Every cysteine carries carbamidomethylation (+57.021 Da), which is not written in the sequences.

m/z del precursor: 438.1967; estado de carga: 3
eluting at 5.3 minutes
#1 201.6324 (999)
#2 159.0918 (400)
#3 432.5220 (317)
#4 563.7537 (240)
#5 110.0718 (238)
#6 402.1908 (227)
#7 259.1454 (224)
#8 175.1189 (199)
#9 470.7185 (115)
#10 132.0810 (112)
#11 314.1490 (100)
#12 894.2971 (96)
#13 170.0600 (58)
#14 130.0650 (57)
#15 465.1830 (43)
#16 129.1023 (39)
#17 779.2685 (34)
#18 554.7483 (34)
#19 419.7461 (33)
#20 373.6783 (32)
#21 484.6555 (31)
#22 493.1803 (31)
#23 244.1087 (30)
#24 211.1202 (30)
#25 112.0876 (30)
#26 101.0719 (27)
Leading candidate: WGEHGGGDDARR
Probability: 0.99
Also possible: -
Precursor mass error: -1.7 ppm
Source protein: Tetratricopeptide repeat protein (MXAN_5319, Q1D1K3)
Organism: Myxococcus xanthus
Fragment assignments:
y1: 175.1189
y3++: 201.6324
y4++: 259.1454
y7++: 373.6783
y8++: 402.1908
y9++: 470.7185
y9+++: 314.1490
y11++: 563.7537
b2: 244.1087
y11-H2O++: 554.7483
prec-NH3+++: 432.5220
imm(H): 110.0718
imm(R-NH3): 112.0876
imm(W): 159.0918

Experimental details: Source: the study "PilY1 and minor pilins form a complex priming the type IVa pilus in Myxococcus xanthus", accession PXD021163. Source organism: Myxococcus xanthus DK 1622. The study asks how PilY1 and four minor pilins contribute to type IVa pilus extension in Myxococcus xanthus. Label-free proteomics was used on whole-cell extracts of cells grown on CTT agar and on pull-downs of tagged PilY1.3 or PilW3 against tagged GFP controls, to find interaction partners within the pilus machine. Sample conditions: strain: DK1622 derivative. The protein sample was treated with trypsin for digestion. Acquisition was done on Q Exactive.